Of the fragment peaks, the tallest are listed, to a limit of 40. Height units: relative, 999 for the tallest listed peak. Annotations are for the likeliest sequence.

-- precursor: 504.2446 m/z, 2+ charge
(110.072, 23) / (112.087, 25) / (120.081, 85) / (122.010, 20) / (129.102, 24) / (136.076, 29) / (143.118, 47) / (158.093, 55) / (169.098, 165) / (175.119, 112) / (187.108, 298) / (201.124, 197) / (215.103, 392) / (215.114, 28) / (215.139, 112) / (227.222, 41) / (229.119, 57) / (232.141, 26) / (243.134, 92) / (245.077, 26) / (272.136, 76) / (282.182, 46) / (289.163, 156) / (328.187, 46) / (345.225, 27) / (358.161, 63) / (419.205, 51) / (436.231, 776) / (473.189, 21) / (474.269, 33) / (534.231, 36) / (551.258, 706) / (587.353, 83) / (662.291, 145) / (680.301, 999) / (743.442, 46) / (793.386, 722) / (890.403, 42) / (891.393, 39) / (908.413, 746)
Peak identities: 175.119: y1 +R; 232.141: y2 +G; 289.163: y3 +G; 436.231: y4 +F; 551.258: y5 +D; 680.301: y6 +E; 793.386: y7 +I; 908.413: y8 +D; 215.103: b2 +VD; 328.187: b3 +I; 158.093: y1-NH3; 215.114: y2-NH3; 272.136: y3-NH3; 419.205: y4-NH3; 534.231: y5-NH3; 662.291: y6-H2O; 890.403: y8-H2O; 891.393: y8-NH3; 187.108: a2; 201.124: internal DI-CO; 215.139: internal IE-CO; 229.119: internal DI; 243.134: internal IE; 245.077: internal ED; 358.161: internal DIE; 473.189: internal DIED; 112.087: immonium R-NH3; 120.081: immonium F
Rank 1: VDIEDFGGR (prob. 99%)
Calculated mass: 1006.4720 Da; Share of listed intensity explained: 91%; Order not fixed by the main ion series: none

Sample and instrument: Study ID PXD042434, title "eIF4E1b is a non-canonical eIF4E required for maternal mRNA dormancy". The sample was prepared from Danio rerio. Digestion enzyme: trypsin. Fragmentation method: HCD.